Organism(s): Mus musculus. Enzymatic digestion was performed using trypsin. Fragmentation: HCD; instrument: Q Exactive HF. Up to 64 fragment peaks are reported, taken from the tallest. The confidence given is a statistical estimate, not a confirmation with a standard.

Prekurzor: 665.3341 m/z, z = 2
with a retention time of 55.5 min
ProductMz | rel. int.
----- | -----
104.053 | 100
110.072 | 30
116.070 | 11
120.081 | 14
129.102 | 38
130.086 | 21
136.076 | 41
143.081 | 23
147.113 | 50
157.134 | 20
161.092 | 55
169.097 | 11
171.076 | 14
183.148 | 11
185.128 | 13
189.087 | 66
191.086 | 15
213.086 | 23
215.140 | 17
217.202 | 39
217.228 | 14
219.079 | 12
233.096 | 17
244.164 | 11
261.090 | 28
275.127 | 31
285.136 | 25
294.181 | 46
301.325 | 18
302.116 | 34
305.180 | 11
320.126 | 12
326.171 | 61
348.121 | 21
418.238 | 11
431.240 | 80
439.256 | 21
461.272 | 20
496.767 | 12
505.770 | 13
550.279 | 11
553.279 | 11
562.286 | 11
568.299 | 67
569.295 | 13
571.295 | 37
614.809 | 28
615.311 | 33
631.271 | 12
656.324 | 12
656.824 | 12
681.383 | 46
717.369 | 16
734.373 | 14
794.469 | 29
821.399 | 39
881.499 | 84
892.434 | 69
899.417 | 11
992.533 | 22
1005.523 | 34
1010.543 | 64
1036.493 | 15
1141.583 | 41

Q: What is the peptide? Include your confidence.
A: TSMESLIHHFK
Reliability: 0.99

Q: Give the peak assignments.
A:
y1 +K	147.11
y2 +F	294.18
y3 +H	431.24
y4 +H	568.30
y5 +I	681.38
y6 +L	794.47
y7 +S	881.50
y8 +E	1010.54
y8^2	505.77
y9 +M	1141.58
y9^2	571.30
y10^2 +S	614.81
b2 +TS	189.09
b3 +M	320.13
b9	1036.49
y1-H2O	129.10
y1-NH3	130.09
y8-H2O	992.53
y8-H2O^2	496.77
y9-H2O^2	562.29
b2-H2O	171.08
b3-H2O	302.12
b6-H2O	631.27
a2	161.09
p-H2O^2	656.32
p-NH3^2	656.82
internal SM-CO	191.09
internal SM	219.08
internal ME-CO	233.10
internal ME	261.09
internal HH	275.13
internal HF	285.14
internal SME	348.12
imm M	104.05
imm H	110.07
imm F	120.08
y10^2+i	615.31

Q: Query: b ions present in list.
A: b2, b3 and b9.

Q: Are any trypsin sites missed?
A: Missed sites: 0.